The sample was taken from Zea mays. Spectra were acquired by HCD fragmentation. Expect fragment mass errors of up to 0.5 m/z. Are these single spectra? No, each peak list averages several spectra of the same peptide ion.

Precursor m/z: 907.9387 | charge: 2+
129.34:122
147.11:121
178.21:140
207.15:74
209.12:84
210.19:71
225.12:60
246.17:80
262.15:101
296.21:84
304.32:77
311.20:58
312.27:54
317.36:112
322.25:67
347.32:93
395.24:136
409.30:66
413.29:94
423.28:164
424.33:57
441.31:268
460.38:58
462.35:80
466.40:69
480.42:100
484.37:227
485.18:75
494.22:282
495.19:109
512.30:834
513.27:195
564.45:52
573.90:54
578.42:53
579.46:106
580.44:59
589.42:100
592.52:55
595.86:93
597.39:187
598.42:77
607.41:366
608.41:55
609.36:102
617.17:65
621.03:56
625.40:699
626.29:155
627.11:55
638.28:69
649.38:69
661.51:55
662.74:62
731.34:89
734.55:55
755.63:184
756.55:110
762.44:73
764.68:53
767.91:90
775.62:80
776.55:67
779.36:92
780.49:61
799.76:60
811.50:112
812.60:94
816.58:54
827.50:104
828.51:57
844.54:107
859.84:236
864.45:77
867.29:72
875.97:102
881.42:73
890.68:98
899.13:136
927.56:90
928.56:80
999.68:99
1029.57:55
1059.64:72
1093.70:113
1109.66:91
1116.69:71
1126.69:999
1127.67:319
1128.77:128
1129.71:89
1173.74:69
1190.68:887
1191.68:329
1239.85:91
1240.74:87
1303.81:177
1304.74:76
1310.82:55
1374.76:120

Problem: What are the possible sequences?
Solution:
- ESSHALPGNM[Oxidation]NSNLTVK (firm)

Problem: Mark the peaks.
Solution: 147.11 (y1); 246.17 (y2); 347.32 (y3); 460.38 (y4); 661.51 (y6); 775.62 (y7); 1093.70 (y10); 1190.68 (y11); 595.86 (y11++); 1303.81 (y12); 1374.76 (y13); 304.32 (b3); 441.31 (b4); 512.30 (b5); 625.40 (b6); 779.36 (b8); 1173.74 (y11-NH3); 423.28 (b4-H2O); 494.22 (b5-H2O); 607.41 (b6-H2O); 762.44 (b8-NH3); 413.29 (a4); 484.37 (a5); 597.39 (a6); 899.13 (prec-H2O++); 424.33 (b4-H2O M+1); 495.19 (b5-H2O M+1); 513.27 (b5 M+1); 608.41 (b6-H2O M+1); 626.29 (b6 M+1); 1191.68 (y11 M+1); 1304.74 (y12 M+1)